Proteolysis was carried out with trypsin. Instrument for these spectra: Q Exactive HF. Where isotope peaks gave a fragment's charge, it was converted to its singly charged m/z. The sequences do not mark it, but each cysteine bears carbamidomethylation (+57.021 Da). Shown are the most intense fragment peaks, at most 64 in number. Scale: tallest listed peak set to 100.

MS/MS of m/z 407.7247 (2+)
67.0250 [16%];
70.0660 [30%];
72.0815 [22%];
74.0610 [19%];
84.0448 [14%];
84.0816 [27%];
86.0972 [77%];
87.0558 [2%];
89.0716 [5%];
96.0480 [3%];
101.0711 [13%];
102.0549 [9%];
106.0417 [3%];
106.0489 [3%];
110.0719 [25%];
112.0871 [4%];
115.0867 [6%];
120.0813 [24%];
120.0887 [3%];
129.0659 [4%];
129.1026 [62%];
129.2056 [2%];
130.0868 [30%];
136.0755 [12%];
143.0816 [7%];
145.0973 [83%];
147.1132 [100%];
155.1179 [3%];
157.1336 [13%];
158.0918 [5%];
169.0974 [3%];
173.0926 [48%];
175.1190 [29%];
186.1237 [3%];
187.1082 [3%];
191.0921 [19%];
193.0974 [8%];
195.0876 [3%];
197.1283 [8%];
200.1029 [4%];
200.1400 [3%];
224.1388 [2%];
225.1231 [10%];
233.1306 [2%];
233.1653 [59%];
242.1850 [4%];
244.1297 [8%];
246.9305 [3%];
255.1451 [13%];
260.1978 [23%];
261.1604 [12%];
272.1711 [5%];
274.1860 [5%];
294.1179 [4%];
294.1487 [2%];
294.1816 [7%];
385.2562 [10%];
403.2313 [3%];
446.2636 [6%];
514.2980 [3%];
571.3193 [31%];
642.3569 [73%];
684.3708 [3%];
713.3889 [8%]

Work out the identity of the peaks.
imm P at 70.0660, a1 at 74.0610, imm E-H2O at 84.0448, imm L/I at 86.0972, internal-AG-CO at 101.0711, imm E at 102.0549, imm R-NH3 at 112.0871, internal-AA-CO at 115.0867, internal-AG at 129.0659, internal-AA at 143.0816, a2 at 145.0973, y1-NH3 at 158.0918, b2 at 173.0926, y1 at 175.1190, internal-AAG at 200.1029, b3 at 244.1297, y2-NH3 at 255.1451, y2 at 272.1711, y3 at 385.2562, y4 at 514.2980, y5 at 571.3193, y6 at 642.3569, y7 at 713.3889

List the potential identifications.
TAAGELPR, probability 0.99

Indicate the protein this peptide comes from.
Lysine--tRNA ligase (lysS, A0ABY3Z3N2), residues 407 to 414.

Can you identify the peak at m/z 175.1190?
The annotation at m/z 175.1190 is y1, which stands for the last residue (R), charge 1+.

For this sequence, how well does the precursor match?
Using the theoretical m/z of 407.7245, one obtains an error of +0.5 ppm.

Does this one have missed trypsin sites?
Missed sites: 0.